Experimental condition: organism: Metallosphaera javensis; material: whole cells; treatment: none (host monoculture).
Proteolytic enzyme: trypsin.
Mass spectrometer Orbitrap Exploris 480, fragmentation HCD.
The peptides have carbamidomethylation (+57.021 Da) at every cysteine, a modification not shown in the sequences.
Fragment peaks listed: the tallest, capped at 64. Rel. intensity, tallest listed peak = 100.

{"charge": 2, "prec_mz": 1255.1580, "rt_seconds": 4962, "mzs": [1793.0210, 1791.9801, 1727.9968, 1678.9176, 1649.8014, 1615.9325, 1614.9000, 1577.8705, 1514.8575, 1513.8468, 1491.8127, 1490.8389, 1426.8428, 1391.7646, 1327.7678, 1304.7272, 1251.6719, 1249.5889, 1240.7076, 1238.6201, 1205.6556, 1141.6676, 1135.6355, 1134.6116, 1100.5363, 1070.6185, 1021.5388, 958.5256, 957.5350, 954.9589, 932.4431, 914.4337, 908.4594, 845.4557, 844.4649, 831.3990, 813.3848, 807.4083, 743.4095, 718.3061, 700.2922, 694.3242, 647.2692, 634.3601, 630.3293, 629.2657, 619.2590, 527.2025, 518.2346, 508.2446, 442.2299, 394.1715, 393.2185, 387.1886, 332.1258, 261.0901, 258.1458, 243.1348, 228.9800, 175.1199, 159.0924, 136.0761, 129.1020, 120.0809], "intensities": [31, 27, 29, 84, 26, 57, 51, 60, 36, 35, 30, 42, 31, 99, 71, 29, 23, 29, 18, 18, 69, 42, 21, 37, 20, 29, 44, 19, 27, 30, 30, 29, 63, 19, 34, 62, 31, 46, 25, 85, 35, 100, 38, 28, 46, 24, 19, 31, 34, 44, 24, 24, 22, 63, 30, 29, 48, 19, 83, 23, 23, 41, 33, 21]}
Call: TGVEMEALTSVSVALLTIWDM(ox)VK
Probability: 90%
Not ruled out: none
Mods: oxidation on M21; Calculated monoisotopic mass: 2508.2855 Da; Bond coverage: 18 of 22; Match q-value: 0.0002; Precursor neutral mass: 2508.301 Da; Residues the ladder does not order: T1-V3, M21-K23
Labelled peaks: 393.2185 [y3+ +M(ox)VK], 508.2446 [y4+ +D], 694.3242 [y5+ +W], 807.4083 [y6+ +I], 908.4594 [y7+ +T], 1021.5388 [y8+ +L], 1134.6116 [y9+ +L], 1205.6556 [y10+ +A], 1304.7272 [y11+ +V], 1391.7646 [y12+ +S], 1490.8389 [y13+ +V], 1577.8705 [y14+ +S], 1678.9176 [y15+ +T], 1791.9801 [y16+ +L], 258.1458 [b3+ +TGV], 387.1886 [b4+ +E], 518.2346 [b5+ +M], 647.2692 [b6+ +E], 718.3061 [b7+ +A], 831.3990 [b8+ +L], 932.4431 [b9+ +T], 129.1020 [y1-H2O+], 630.3293 [y5-CH4SO+], 743.4095 [y6-CH4SO+], 1141.6676 [y10-CH4SO+], 1327.7678 [y12-CH4SO+], 1426.8428 [y13-CH4SO+], 1727.9968 [y16-CH4SO+], 629.2657 [b6-H2O+], 700.2922 [b7-H2O+], 813.3848 [b8-H2O+], 914.4337 [b9-H2O+], 1100.5363 [b11-H2O+], 261.0901 [internal EM], 332.1258 [internal MEA], 159.0924 [imm W]